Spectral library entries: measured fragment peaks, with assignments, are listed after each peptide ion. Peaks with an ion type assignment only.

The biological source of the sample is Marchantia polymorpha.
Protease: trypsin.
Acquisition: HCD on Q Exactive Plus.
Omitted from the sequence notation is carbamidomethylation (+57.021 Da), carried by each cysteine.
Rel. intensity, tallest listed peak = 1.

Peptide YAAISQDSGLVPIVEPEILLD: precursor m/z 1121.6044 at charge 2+
<peaks>
'247.126','0.14' y2;
'306.142','0.22' b3;
'310.209','0.14' LVP internal;
'338.131','0.17' EPE-H2O internal;
'340.184','1.00' PEI internal;
'356.140','0.12' EPE internal;
'391.229','0.08' a4;
'419.226','0.07' b4;
'439.251','0.56' PIVE internal;
'453.266','0.52' PEIL internal;
'469.222','0.16' EPEI internal;
'566.352','0.24' PEILL internal;
'665.341','0.39' PIVEPE internal;
'681.373','0.14' y6-H2O;
'699.386','0.73' y6;
'749.340','0.08' b7;
'828.428','0.17' y7;
'836.376','0.07' b8;
'893.389','0.26' b9;
'978.475','0.15' a10;
'1006.471','0.42' b10;
'1087.538','0.20' b11-H2O;
'1088.523','0.11' b11-NH3;
'1105.542','1.00' b11;
'1137.632','0.61' y10
</peaks>
Est. probability: 0.90

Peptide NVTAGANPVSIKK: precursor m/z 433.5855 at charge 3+
<peaks>
'129.102','0.51' y1-H2O;
'130.086','0.14' y1-NH3;
'147.112','0.24' y1;
'186.123','1.00' a2;
'214.118','0.22' b2;
'230.113','0.14' TAG internal;
'275.207','0.13' y2;
'336.225','0.10' y6++;
'457.274','0.14' y9++;
'475.323','0.25' y4;
'492.794','0.08' y10++;
'525.342','0.05' PVSIK internal;
'543.317','0.11' y11++;
'671.444','0.38' y6;
'785.486','0.13' y7;
'913.545','0.23' y9
</peaks>
Est. probability: 0.99